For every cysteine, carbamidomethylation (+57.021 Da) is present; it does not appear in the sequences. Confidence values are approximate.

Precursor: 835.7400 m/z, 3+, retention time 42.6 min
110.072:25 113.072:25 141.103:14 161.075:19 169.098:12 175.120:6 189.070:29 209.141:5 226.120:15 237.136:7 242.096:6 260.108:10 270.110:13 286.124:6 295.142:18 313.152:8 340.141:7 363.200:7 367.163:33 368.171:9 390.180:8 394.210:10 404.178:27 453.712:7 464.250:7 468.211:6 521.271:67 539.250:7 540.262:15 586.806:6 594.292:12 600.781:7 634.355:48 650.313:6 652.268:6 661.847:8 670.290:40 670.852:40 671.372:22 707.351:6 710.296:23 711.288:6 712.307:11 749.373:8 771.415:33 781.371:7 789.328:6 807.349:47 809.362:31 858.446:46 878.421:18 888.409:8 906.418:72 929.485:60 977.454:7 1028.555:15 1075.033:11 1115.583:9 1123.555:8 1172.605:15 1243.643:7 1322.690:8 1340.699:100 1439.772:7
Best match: GMAPPGDTAMHVPAGSVASHLGTTSR (confidence 99%)
Modifications: none
Calculated mass: 2504.1900 Da
Error: +3.2 ppm
Taxon: Homo sapiens
Order not fixed by the main ion series: G1-M2, P5-H11, T24-S25
Fragment matches: 110.072 (immonium H), 141.103 (internal-AP-CO), 161.075 (a2), 169.098 (internal-AP), 175.120 (y1), 189.070 (b2), 209.141 (internal-HV-CO), 226.120 (internal-PAG), 237.136 (internal-HV), 242.096 (b3-H2O), 260.108 (b3), 270.110 (internal-PGD), 313.152 (internal-PAGS), 363.200 (y3), 367.163 (internal-PPGD), 464.250 (y4), 468.211 (internal-PPGDT), 521.271 (y5), 539.250 (internal-PPGDTA), 586.806 (y12^2), 634.355 (y6), 661.847 (y14-H2O^2), 670.852 (y14^2), 749.373 (y23^3), 771.415 (y7), 858.446 (y8), 929.485 (y9), 1028.555 (y10), 1075.033 (y22^2), 1115.583 (y11), 1123.555 (y23^2), 1172.605 (y12), 1243.643 (y13), 1322.690 (y14-H2O), 1340.699 (y14), 1439.772 (y15)

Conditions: The sample material stems from Homo sapiens. Fragmentation mode: HCD.